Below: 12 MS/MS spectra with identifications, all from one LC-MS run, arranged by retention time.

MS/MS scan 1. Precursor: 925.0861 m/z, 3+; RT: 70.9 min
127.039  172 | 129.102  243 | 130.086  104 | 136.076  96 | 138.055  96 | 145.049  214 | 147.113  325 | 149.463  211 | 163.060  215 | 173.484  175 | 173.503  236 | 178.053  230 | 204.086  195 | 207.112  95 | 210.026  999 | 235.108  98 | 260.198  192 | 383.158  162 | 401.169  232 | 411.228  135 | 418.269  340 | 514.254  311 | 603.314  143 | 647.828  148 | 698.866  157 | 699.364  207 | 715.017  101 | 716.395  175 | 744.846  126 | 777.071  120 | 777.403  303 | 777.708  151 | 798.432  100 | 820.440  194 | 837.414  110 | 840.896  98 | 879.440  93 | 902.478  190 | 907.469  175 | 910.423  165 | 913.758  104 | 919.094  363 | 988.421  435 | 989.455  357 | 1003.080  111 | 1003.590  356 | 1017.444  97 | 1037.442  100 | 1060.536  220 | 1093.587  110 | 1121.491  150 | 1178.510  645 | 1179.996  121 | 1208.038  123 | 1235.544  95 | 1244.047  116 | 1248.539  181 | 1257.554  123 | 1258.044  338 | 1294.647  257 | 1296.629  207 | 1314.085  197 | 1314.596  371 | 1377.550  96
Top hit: [Acetyl]-AMAEGERTEC[Carbamidomethyl]AETPRDEPPADGTLK (confidence 90%)
Elemental formula: C112H181N33O45S2
Error: +1.2 ppm
Share of listed intensity explained: 32%
Order not fixed by the main ion series: A1-E9, C10-E12, T13-E17, P18-D21, G22-T23
Labelled peaks:
b21 2+ 1178.510
b17 2+ 988.421
b24 2+ isotope 1314.596
p-H2O 3+ 919.094
y4 418.269
y1 147.113
y1-H2O 129.102
y13 2+ isotope 699.364
b24 2+ 1314.085
y2 260.198
b23-H2O 2+ 1248.539
y13 2+ 698.866
b23 2+ 1257.554
y1-NH3 130.086
y8 798.432
b9 1017.444
b12 1377.550

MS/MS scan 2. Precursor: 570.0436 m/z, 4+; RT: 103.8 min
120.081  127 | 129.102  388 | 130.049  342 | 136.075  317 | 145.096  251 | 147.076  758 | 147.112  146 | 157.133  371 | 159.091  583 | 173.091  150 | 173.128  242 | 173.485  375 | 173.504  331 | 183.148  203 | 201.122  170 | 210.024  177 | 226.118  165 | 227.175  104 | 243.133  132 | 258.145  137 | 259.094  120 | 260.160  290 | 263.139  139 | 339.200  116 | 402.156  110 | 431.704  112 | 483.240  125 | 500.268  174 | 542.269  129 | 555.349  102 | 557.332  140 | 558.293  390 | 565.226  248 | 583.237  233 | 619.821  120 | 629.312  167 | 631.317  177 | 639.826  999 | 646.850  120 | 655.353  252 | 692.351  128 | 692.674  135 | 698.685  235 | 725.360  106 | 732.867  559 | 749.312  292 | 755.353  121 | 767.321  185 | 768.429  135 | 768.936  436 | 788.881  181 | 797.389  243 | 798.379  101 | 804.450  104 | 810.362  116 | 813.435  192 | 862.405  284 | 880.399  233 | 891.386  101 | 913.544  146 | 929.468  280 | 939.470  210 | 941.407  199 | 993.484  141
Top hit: AIKELEEWYARQDEQLQK (confidence 90%)
Elemental formula: C101H157N27O33
Error: +0.7 ppm
Share of listed intensity explained: 35%
Order not fixed by the main ion series: A1-L5, A10-Q17
Labelled peaks:
y10 2+ 639.826
imm(W) 159.091
y11 2+ 732.867
y9 2+ 558.293
y1-H2O 129.102
a2 157.133
imm(Y) 136.075
y12 2+ 797.389
b7 813.435
y12-NH3 2+ 788.881
y10-NH3 2+ 631.317
b8 2+ 500.268
y1 147.112
b16-NH3 2+ 993.484
y2-NH3 258.145
b5 555.349

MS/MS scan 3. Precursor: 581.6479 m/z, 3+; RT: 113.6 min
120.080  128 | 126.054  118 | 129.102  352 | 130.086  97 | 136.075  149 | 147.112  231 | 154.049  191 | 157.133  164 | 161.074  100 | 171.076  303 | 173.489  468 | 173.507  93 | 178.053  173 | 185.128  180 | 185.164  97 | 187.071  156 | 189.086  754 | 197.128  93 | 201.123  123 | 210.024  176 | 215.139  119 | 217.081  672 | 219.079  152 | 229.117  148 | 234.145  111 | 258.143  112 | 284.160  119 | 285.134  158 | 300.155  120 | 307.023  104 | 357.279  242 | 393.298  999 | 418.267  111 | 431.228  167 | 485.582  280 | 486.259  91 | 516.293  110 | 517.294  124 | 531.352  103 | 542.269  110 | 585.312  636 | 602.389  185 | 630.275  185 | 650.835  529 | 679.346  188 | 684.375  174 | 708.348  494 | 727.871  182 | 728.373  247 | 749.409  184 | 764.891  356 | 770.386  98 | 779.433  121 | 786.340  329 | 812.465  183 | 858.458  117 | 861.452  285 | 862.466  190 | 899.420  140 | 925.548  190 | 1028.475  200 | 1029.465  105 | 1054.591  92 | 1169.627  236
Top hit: RQEQEDLELAIALSK (confidence 90%)
Elemental formula: C74H127N21O27
Error: +0.5 ppm
Share of listed intensity explained: 15%
Order not fixed by the main ion series: R1-Q4, E5-D6, A12-L13
Labelled peaks:
y1-H2O 129.102
b6 786.340
y1 147.112
b8 1028.475
y6 602.389
b7 899.420
y4-NH3 2+ 201.123
y4 418.267
y2 234.145
b4 542.269
y5 531.352
y1-NH3 130.086

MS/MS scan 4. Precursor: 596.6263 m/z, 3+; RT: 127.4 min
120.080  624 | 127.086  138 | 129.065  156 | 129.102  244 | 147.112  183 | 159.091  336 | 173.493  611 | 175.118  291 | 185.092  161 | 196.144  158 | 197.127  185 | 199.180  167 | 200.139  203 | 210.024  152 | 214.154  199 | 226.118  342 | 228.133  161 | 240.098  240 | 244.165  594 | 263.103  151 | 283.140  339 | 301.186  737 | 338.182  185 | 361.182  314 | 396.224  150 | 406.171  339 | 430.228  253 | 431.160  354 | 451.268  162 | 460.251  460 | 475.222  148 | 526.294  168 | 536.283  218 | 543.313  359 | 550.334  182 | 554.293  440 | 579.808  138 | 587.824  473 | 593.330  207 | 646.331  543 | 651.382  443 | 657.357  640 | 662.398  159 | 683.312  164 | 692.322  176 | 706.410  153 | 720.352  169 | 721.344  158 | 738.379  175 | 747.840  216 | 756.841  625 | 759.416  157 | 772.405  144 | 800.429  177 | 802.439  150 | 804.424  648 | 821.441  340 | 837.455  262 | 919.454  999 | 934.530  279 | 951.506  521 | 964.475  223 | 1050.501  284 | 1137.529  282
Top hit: GPQISAPSMDFNLEGPK (confidence 99%)
Elemental formula: C78H122N20O26S
Error: +0.6 ppm
Share of listed intensity explained: 41%
Order not fixed by the main ion series: G1-Q3, S5-A6
Labelled peaks:
y8 919.454
y3 301.186
y7 804.424
y6 657.357
imm(F) 120.080
y2 244.165
b6 554.293
y5 543.313
PSMD internal 431.160
b3 283.140
y9 1050.501
y10 1137.529
y4 430.228
y1-H2O 129.102
b6-H2O 536.283
y1 147.112
b8 738.379
b8-NH3 721.344
b4 396.224
a2 127.086

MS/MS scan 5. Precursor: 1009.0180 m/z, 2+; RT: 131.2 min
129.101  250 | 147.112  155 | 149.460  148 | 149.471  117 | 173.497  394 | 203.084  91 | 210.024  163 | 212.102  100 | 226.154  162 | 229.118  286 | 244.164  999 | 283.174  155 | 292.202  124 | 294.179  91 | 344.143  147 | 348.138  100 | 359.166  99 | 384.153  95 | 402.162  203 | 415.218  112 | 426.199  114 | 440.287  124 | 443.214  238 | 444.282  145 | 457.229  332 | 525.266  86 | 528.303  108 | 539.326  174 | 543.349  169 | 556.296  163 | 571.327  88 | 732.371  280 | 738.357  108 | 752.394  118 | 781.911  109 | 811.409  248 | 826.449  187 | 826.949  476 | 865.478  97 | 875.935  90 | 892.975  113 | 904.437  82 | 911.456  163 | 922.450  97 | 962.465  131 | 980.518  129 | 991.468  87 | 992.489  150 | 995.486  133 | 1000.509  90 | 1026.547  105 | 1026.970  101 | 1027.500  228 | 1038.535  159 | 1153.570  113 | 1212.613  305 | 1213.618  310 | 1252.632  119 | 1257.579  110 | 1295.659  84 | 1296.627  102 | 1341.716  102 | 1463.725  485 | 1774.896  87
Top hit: FSMPTLKGEGPDVDVSLPK (confidence 90%)
Elemental formula: C90H145N21O29S
Error: -1.2 ppm
Share of listed intensity explained: 29%
Order not fixed by the main ion series: F1-M3, P4-K7, G8-E9, G10-D14, S16-L17
Labelled peaks:
y2 244.164
y12 isotope 1213.618
y12 1212.613
y1-H2O 129.101
y16 2+ 826.449
y5 543.349
y2-H2O 226.154
y1 147.112
y4 444.282
PTLK internal 440.287
DVSL internal 415.218
y10 1026.547
b3-H2O 348.138
p-NH3 2+ 1000.509
Apparently also in the isolation window: LDIDVPNVDVQGPELHMK [z=2] - b2 229.118, b4 457.229, b5 556.296, y7 811.409, y9 1038.535, y10 1153.570, y11 1252.632, y13 1463.725

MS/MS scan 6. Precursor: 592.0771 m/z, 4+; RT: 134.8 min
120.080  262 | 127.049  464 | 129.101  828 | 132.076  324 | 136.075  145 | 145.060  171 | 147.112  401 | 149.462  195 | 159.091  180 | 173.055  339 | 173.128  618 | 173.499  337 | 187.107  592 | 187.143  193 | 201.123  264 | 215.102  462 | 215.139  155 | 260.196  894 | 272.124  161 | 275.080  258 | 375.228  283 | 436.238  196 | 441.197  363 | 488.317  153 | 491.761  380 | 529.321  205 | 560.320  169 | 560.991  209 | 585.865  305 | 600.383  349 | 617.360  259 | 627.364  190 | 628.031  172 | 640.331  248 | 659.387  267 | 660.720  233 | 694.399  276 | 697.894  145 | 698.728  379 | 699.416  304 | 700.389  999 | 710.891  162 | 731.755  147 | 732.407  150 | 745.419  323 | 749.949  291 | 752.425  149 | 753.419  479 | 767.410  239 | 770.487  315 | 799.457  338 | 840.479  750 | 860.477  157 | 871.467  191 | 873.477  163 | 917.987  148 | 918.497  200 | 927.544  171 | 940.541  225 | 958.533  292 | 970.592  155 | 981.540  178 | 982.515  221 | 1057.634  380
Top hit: GDVDVSLPKVEGEIKVPEVDIK (confidence 90%)
Elemental formula: C105H177N25O36
Error: +0.2 ppm
Share of listed intensity explained: 37%
Order not fixed by the main ion series: G1-D2, D4-V5, S6-L7, P8-I14, P17-V19
Labelled peaks:
y6 700.389
y2 260.196
y1-H2O 129.101
y15 2+ 840.479
y1 147.112
y19 3+ 698.728
PEVD internal 441.197
b2 173.055
y7 799.457
y3 375.228
PKVEGE internal 640.331
y17 2+ 940.541
y17 3+ 627.364
a2 145.060
y8 927.544
b17-NH3 2+ 873.477
b3 272.124
y20 3+ 731.755

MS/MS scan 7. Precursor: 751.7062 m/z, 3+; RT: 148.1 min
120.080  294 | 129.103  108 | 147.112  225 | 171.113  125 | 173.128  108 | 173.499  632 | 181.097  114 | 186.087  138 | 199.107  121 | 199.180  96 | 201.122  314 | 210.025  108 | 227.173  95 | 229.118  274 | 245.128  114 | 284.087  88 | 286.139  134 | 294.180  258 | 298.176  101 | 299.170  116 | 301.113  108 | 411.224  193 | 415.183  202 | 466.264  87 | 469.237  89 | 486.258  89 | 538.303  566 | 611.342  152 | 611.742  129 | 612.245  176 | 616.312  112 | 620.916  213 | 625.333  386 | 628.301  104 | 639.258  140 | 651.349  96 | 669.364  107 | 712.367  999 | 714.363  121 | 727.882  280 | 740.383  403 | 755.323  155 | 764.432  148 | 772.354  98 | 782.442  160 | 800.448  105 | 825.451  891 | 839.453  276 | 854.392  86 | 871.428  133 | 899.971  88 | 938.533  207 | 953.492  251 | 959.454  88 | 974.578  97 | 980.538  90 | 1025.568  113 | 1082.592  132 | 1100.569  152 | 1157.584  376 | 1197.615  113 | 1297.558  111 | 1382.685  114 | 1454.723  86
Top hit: VEGEVNSGVGQDGSLLSSPFFK (confidence 99%)
Elemental formula: C99H153N25O35
Error: +0.3 ppm
Share of listed intensity explained: 53%
Order not fixed by the main ion series: V1-E2, V5-N6, S7-G8, G10-Q11, P19-F20
Labelled peaks:
y6 712.367
y7 825.451
y4 538.303
y5 625.333
a2 201.122
imm(F) 120.080
b2 229.118
y2 294.180
y1 147.112
y8 938.533
b4 415.183
b8-NH3 755.323
GQ internal 186.087
b3 286.139
b9 871.428
y10 1082.592
y13 1382.685
PF internal 245.128
y9 1025.568
y11 1197.615
b14-H2O 1297.558
GQD internal 301.113
y1-H2O 129.103
b6 628.301
b8 772.354
LL-CO internal 199.180
LL internal 227.173
b9-NH3 854.392
Apparently also in the isolation window: LGQSVTTIPTVGFNVETVTYK [z=3] - b2 171.113, b3 299.170, y3 411.224, y5 611.342, y6 740.383, b8 800.448, y7 839.453, y8 953.492, y9 1100.569, y10 1157.584

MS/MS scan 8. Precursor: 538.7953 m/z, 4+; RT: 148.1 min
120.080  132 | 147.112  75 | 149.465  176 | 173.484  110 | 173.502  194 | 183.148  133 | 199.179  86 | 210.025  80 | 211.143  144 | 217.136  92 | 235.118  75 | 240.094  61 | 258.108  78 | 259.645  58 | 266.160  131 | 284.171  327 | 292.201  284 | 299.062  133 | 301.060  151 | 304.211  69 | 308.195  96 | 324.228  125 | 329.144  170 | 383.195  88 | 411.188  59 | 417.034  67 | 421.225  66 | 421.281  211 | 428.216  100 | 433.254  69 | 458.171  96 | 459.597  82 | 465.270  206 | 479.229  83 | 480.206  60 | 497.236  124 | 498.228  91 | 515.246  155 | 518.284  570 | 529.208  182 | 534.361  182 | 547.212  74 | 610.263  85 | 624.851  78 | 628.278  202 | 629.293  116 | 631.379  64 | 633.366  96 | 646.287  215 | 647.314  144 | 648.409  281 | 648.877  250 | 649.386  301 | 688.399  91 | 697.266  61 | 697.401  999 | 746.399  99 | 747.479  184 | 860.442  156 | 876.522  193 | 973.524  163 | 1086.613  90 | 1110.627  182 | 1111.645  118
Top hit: QEAVSMIPPLLLNVEPHHK (confidence 99%)
Elemental formula: C97H158N26O27S
Error: +0.5 ppm
Share of listed intensity explained: 61%
Order not fixed by the main ion series: Q1-E2, P9-L10
Labelled peaks:
y12 2+ 697.401
y4 518.284
y2 284.171
PPLLLN internal 648.409
y11 2+ 648.877
b6 646.287
IPPL internal 421.281
y12 3+ 465.270
b6-H2O 628.278
PPLLL internal 534.361
b3 329.144
y8 973.524
y7 860.442
b5 515.246
y5 647.314
IP internal 211.143
IP-CO internal 183.148
y2-H2O 266.160
PLL internal 324.228
b5-H2O 497.236
b4 428.216
y6 746.399
IPP internal 308.195
b5-NH3 498.228
y12-H2O 2+ 688.399
y9 1086.613
b2 258.108
y1 147.112
PH internal 235.118
y3 421.225
b2-H2O 240.094
b4-NH3 411.188
y4 2+ 259.645

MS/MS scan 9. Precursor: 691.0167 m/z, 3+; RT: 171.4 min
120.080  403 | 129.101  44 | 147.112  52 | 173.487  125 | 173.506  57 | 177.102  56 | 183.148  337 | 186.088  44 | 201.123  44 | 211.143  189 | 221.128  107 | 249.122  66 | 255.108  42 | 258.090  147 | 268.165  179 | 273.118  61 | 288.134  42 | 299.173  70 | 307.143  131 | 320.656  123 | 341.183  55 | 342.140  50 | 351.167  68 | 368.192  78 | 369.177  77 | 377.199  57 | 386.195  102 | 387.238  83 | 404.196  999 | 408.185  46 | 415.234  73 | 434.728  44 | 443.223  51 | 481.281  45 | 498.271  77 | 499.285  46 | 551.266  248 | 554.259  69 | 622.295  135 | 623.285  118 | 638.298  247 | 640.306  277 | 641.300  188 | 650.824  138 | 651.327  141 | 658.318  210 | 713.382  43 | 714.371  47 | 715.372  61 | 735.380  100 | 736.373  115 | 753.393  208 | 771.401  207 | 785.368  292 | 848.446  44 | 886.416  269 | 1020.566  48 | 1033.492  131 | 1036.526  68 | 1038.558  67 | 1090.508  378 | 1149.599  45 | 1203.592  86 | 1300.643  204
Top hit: QGLSGQSLPLGFTFSFPC[Carbamidomethyl]K (confidence 99%)
Elemental formula: C95H143N23O27S
Error: +1.8 ppm
Share of listed intensity explained: 75%
Order not fixed by the main ion series: Q1-G2, S4-G5, Q6-S7
Labelled peaks:
y3 404.196
imm(F) 120.080
y9 1090.508
LP-CO internal 183.148
y6 785.368
b7-H2O 640.306
y7 886.416
y4 551.266
y5 638.298
b7 658.318
b8-H2O 753.393
b8 771.401
y11 1300.643
LP internal 211.143
PLG internal 268.165
PC[Carbamidomethyl] internal 258.090
y11 2+ isotope 651.327
y11 2+ 650.824
y2 307.143
y8 1033.492
FT-CO internal 221.128
y10 1203.592
b4-H2O 368.192
b4-NH3 369.177
PLGF internal 415.234
b3 299.173
b6-NH3 554.259
b11 1038.558
FT internal 249.122
SGQ internal 273.118
y1 147.112
b5 443.223
y1-H2O 129.101
LS internal 201.123
b2 186.088
SGQ-H2O internal 255.108

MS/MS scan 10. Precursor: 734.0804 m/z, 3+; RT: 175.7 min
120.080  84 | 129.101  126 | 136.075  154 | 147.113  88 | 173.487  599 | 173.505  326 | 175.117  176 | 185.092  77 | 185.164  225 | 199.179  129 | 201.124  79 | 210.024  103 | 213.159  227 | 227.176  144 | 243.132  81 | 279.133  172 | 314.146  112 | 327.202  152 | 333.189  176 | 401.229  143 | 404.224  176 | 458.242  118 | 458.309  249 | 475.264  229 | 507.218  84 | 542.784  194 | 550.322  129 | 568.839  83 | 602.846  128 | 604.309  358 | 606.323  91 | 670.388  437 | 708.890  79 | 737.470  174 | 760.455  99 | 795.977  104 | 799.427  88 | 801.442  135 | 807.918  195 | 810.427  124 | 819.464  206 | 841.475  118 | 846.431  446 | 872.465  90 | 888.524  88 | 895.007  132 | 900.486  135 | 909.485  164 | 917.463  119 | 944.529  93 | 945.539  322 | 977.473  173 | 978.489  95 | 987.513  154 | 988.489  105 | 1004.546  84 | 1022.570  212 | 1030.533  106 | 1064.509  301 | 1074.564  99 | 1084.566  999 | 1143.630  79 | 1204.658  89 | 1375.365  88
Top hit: LQTYVTLLALPSTEPDGLLR (confidence 90%)
Elemental formula: C100H166N24O31
Error: +1.9 ppm
Share of listed intensity explained: 26%
Order not fixed by the main ion series: L1-L7, L8-L10, P15-D16, G17-L19
Labelled peaks:
y10 1084.566
y6 670.388
y4 458.309
b7 819.464
y10 2+ 542.784
y1 175.117
imm(Y) 136.075
y9 987.513
y8 900.486
b7-H2O 801.442
y7 799.427

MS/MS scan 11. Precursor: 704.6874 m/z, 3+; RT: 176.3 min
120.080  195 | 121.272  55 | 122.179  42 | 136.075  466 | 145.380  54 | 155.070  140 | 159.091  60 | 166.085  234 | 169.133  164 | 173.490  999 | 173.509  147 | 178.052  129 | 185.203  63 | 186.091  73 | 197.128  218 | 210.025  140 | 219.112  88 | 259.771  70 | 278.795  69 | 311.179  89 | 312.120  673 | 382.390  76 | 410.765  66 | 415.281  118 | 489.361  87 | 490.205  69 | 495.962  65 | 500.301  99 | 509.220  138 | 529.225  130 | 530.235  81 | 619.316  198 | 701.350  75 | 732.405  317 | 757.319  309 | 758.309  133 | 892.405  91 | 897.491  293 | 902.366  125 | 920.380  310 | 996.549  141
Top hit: TPQDSPMYPVVPVHLDGIF (confidence 90%)
Elemental formula: C98H146N22O28S
Error: +0.3 ppm
Share of listed intensity explained: 35%
Order not fixed by the main ion series: T1-S5, P6-M7, P9-V10, P12-V13, H14-I18
Labelled peaks:
imm(Y) 136.075
b8 920.380
b7 757.319
y8 897.491
y1 166.085
PVHLDG internal 619.316
imm(F) 120.080
y9 996.549
b5 529.225
b8-H2O 902.366
y6 701.350

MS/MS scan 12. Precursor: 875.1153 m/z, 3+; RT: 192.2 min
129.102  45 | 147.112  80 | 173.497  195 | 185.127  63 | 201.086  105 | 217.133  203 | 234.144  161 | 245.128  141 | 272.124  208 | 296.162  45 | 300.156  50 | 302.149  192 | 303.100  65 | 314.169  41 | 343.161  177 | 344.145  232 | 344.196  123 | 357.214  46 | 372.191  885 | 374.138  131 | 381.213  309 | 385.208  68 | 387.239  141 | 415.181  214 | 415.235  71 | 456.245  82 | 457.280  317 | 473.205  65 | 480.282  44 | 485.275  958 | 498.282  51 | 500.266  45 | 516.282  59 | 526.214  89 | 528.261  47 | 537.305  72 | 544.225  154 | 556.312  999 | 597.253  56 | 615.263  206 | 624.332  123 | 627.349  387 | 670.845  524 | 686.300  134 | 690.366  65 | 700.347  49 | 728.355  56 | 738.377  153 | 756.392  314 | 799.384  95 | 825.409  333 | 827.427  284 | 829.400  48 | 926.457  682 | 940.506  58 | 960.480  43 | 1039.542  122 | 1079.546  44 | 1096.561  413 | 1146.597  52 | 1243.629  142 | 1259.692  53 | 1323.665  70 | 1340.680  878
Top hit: [Gln->pyro-Glu]-QFLLAAEAIDDIPFGITSNSGVFSK (confidence 99%)
Elemental formula: C121H183N27O38
Error: +0.9 ppm
Share of listed intensity explained: 84%
Order not fixed by the main ion series: Q1-L3, D10-I12
Labelled peaks:
b5 556.312
b4 485.275
b3 372.191
y13 1340.680
y9 926.457
y13 2+ 670.845
y11 1096.561
b6 627.349
y8 825.409
a4 457.280
b7 756.392
y3 381.213
b8 827.427
IDD internal 344.145
AIDD internal 415.181
AAE internal 272.124
PF-CO internal 217.133
PFG internal 302.149
AAEA internal 343.161
y2 234.144
y7 738.377
y12 1243.629
PF internal 245.128
a3 344.196
y6 624.332
y10 1039.542
AE internal 201.086
y1 147.112
y5 537.305
IPFG internal 415.235
y13-NH3 1323.665
LAAE internal 385.208
LA internal 185.127
PFGIT internal 516.282
b9 940.506
AID internal 300.156
y1-H2O 129.102
EAI-H2O internal 296.162
y4 480.282
EAI internal 314.169

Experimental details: Species sampled: Mus musculus. The study asks why tumor-associated macrophages cross-present antigens poorly, linking this to hyperactive lysosomal cysteine protease activity, and tests a lysosome-targeted DNA nanodevice (E64-DNA) that inhibits these proteases in mouse tumor models. Proteomics compared whole-cell lysates of M1 and M2 bone marrow-derived macrophages and sorted M1-like and M2-like tumor-associated macrophages. The digesting enzyme was trypsin. Acquired on Orbitrap Fusion Lumos with HCD.